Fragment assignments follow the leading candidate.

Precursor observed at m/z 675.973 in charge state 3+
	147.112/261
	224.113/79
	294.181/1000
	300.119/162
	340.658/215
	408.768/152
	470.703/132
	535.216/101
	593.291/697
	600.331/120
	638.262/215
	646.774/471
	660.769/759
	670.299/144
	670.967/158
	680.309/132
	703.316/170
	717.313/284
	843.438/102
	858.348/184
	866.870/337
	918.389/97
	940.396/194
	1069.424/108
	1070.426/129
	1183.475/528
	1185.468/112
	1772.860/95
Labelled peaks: 147.112 -> y_1 | 294.181 -> y_2 | 300.119 -> internal-PSD | 340.658 -> b_5^2+ | 470.703 -> b_7^2+ | 535.216 -> b_8^2+ | 593.291 -> y_5 | 660.769 -> b_10^2+ | 670.299 -> p-NH3^3+ | 680.309 -> b_5 | 717.313 -> b_11^2+ | 843.438 -> y_7 | 858.348 -> b_14-NH3^2+ | 866.870 -> b_14^2+ | 940.396 -> b_7 | 1069.424 -> b_8 | 1070.426 -> b_8 M+1 | 1183.475 -> b_9
Call: RHEQEMEENHLPSDFK
Conf.: 0.99
Modifications: none; Molecular formula: C85H128N26O30S; Cleavages seen: 8 of 15; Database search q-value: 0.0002; Protein's organism: Mus musculus; Neutral mass: 2024.897 Da; Stretches of unproven order: R1-E5, M6-E7, P12-D14

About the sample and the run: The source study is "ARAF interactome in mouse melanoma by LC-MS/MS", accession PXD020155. The origin of the sample is Mus musculus. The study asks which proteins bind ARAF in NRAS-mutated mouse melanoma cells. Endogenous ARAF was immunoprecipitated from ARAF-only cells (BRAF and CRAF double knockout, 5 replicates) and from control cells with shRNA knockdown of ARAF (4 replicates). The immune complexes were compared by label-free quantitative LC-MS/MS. Sample details: strain: NRAS-mutated mouse melanoma cells; material: cultured melanoma cells; medium: HAM F-12 with 10% fetal bovine serum; extract: anti-ARAF immunoprecipitation, on-bead tryptic digest. enzyme=trypsin. The instrument was Q Exactive HF-X, and the fragmentation method was HCD.